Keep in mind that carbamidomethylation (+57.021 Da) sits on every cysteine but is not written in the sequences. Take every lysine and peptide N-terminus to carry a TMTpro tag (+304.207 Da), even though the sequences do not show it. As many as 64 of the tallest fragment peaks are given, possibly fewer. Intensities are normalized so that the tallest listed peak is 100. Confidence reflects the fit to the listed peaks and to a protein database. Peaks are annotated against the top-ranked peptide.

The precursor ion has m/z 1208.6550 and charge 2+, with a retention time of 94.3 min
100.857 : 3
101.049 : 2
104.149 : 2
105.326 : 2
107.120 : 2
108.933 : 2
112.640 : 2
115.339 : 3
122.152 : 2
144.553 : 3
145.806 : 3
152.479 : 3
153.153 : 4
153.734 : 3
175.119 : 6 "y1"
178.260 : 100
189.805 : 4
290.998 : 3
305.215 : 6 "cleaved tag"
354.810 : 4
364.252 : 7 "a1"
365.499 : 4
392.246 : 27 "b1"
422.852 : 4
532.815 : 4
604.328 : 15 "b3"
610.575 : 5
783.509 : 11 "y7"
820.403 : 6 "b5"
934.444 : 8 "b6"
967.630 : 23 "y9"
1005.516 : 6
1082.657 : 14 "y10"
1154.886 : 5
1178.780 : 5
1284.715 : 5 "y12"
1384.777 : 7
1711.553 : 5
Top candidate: SPDSENVVSDDLAPTLLALR
Conf.: fairly confident, 90%
Mods: only the fixed ones
Molecular formula: C98[13C]7H175N25[15N]2O37
Calculated mass: 2415.2818 Da
Intensity explained: 40%
Backbone bonds with an ion: 9 of 19
Protein: Cardiomyopathy-associated protein 5 (Cmya5, E9QLJ0)
Residues: 1566-1585
Species: Mus musculus

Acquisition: organism=Mus musculus. Sample details: material: heart. Digestion was done with trypsin. The fragmentation method was HCD, and the measurements were made on Orbitrap Fusion Lumos.